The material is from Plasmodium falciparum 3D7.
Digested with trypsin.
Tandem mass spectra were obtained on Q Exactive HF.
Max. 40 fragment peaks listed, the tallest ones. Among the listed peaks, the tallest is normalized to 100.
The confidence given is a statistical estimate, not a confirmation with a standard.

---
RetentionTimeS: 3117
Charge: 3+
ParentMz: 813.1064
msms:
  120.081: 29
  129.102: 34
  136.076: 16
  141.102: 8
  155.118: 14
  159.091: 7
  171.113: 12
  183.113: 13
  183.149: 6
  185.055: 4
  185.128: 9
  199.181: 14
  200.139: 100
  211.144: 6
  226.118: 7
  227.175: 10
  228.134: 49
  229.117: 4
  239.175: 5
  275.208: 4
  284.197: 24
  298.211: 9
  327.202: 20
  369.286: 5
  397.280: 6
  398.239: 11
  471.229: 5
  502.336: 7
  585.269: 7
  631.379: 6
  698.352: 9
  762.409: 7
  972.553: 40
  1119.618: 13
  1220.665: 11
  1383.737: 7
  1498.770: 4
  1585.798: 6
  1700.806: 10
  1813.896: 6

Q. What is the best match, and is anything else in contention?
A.
* NIVALIIDSDYTFPLMENIKK - confident, 99%

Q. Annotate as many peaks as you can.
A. 275.208 [y2], 502.336 [y4], 631.379 [y5], 762.409 [y6], 972.553 [y8], 1119.618 [y9], 1220.665 [y10], 1383.737 [y11], 1498.770 [y12], 1585.798 [y13], 1700.806 [y14], 1813.896 [y15], 228.134 [b2], 327.202 [b3], 398.239 [b4], 129.102 [y1-H2O], 200.139 [a2], 171.113 [int. VA], 183.149 [int. PL-CO], 185.128 [int. AL], 199.181 [int. LI-CO], 211.144 [int. PL], 227.175 [int. LI], 229.117 [int. ID], 284.197 [int. IVA], 298.211 [int. ALI], 397.280 [int. IVAL], 471.229 [int. PLME], 585.269 [int. PLMEN], 698.352 [int. PLMENI], 120.081 [imm F], 136.076 [imm Y]

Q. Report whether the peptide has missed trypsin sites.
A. 1 left uncut: after K20.